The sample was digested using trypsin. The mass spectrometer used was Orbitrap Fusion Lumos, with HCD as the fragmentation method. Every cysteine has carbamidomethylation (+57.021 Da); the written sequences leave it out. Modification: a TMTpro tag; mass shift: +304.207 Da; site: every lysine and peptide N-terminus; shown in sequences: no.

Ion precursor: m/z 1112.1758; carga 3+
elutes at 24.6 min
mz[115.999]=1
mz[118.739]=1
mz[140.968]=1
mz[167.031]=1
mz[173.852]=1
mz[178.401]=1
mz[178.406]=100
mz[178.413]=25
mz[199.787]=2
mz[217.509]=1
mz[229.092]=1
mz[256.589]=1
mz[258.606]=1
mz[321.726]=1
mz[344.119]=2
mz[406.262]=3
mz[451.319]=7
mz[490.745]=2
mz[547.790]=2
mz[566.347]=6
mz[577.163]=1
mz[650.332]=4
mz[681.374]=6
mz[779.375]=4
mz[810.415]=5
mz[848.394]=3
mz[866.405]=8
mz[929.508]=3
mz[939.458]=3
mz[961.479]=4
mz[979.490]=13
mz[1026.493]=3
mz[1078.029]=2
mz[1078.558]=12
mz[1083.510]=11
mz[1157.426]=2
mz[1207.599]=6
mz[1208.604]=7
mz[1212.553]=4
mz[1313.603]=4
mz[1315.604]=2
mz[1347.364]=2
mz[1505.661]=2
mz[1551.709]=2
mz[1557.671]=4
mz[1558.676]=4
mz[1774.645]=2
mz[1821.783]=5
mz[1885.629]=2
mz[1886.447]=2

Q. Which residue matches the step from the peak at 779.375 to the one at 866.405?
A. Gap of 87.030 observed, consistent with residue mass 87.032 for serine (S).

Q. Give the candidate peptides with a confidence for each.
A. TEDESLVENNDNIDETEGSEEDDK (confidence 99%)

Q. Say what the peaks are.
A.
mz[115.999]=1 none
mz[118.739]=1 none
mz[140.968]=1 none
mz[167.031]=1 none
mz[173.852]=1 none
mz[178.401]=1 none
mz[178.406]=100 none
mz[178.413]=25 none
mz[199.787]=2 none
mz[217.509]=1 none
mz[229.092]=1 none
mz[256.589]=1 none
mz[258.606]=1 none
mz[321.726]=1 none
mz[344.119]=2 int NND
mz[406.262]=3 b1
mz[451.319]=7 y1
mz[490.745]=2 none
mz[547.790]=2 none
mz[566.347]=6 y2
mz[577.163]=1 none
mz[650.332]=4 b3
mz[681.374]=6 y3
mz[779.375]=4 b4
mz[810.415]=5 y4
mz[848.394]=3 b5-H2O
mz[866.405]=8 b5
mz[929.508]=3 none
mz[939.458]=3 y5
mz[961.479]=4 b6-H2O
mz[979.490]=13 b6
mz[1026.493]=3 y6
mz[1078.029]=2 none
mz[1078.558]=12 b7
mz[1083.510]=11 y7
mz[1157.426]=2 none
mz[1207.599]=6 b8
mz[1208.604]=7 b8 M+1
mz[1212.553]=4 y8
mz[1313.603]=4 y9
mz[1315.604]=2 none
mz[1347.364]=2 none
mz[1505.661]=2 none
mz[1551.709]=2 none
mz[1557.671]=4 y11
mz[1558.676]=4 y11 M+1
mz[1774.645]=2 none
mz[1821.783]=5 none
mz[1885.629]=2 none
mz[1886.447]=2 none

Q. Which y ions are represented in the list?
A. y1, y2, y3, y4, y5, y6, y7, y8, y9 and y11.

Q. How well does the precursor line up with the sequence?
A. Using the theoretical m/z of 1112.1736, one obtains an error of +2.0 ppm.

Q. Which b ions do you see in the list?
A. b1, b3, b4, b5, b6, b7 and b8.